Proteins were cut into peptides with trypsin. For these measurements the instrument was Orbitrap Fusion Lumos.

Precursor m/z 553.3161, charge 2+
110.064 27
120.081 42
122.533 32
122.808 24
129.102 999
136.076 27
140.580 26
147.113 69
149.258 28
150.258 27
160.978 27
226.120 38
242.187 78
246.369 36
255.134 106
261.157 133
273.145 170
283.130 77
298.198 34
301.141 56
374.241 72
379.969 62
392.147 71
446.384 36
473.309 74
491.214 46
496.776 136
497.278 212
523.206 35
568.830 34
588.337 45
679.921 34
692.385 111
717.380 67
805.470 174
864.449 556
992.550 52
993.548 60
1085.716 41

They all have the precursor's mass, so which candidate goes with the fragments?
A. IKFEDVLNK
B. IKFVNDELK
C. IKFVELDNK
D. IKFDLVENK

Candidate A. Counting the matched b and y ions gives 10 for A, 6 for B, 7 for C and 7 for D.

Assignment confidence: 0.99
Identified fragments: 147.113: y1 +K | 261.157: y2 +N | 374.241: y3 +L | 473.309: y4 +V | 588.337: y5 +D | 717.380: y6 +E | 864.449: y7 +F | 992.550: y8 +K | 496.776: y8^2+ | 242.187: b2 +IK | 129.102: y1-H2O | 392.147: int(FED) | 491.214: int(FEDV) | 120.081: imm. F | 993.548: y8 isotope